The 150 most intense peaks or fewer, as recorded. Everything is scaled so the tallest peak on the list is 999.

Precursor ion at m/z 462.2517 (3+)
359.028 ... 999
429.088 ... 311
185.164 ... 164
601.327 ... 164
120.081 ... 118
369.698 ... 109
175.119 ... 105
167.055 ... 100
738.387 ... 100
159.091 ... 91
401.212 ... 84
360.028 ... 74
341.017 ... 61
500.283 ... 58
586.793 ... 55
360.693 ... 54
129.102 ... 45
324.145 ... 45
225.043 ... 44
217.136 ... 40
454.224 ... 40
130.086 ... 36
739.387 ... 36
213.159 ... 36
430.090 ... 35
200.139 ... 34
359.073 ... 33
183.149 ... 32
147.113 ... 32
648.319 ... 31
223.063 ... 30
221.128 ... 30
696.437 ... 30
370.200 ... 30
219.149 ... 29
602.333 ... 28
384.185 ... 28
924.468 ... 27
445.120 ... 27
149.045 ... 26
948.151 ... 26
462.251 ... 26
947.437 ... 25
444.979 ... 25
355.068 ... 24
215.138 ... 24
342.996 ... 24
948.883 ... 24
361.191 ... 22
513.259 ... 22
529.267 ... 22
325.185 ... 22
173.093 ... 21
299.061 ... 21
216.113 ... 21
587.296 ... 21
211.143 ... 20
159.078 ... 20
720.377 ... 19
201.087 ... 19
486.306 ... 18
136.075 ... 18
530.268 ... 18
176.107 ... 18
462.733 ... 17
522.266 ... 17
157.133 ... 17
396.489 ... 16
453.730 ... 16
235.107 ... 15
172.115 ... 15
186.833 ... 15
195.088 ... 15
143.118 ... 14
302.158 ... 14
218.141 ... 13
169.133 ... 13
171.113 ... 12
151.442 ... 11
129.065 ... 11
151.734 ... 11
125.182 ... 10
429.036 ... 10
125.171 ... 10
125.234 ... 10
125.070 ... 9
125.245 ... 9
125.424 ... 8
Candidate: LVFTWHTVPER
P(correct): 99%
Alternatives: none found
Modified residues: none
Monoisotopic mass: 1383.7299 Da
Error: +2.4 ppm
Share of listed intensity explained: 34%
Organism: Homo sapiens
Precursor neutral mass: 1383.733 Da
Order not fixed by the main ion series: L1-V2, P9-E10
Peak annotations:
120.081	immonium F
159.091	immonium W
175.119	y1
185.164	a2
213.159	b2
360.693	y6-H2O++
361.191	y6-H2O++ iso1
369.698	y6++
370.200	y6++ iso1
384.185	y3-NH3
401.212	y3
453.730	y7-H2O++
454.224	y7-NH3++
462.251	p+++
500.283	y4
513.259	y8++
586.793	y9++
587.296	y9++ iso1
601.327	y5
602.333	y5 iso1
720.377	y6-H2O
738.387	y6
739.387	y6 iso1
924.468	y7

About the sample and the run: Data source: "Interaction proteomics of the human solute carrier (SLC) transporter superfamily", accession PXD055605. The origin of the sample is Homo sapiens. Conditions of this sample: strain: HEK 293 Jump In T-REx; material: cells; genotype: overexpression of strep-HA-tagged SLC15A3; treatment: doxycycline induction; dose: 1 µg/mL doxycycline; time: 24 h induction; medium: high-glucose DMEM with 10% FBS; extract: StrepTactin affinity purification. Enzyme: trypsin. Setup: Q Exactive, HCD.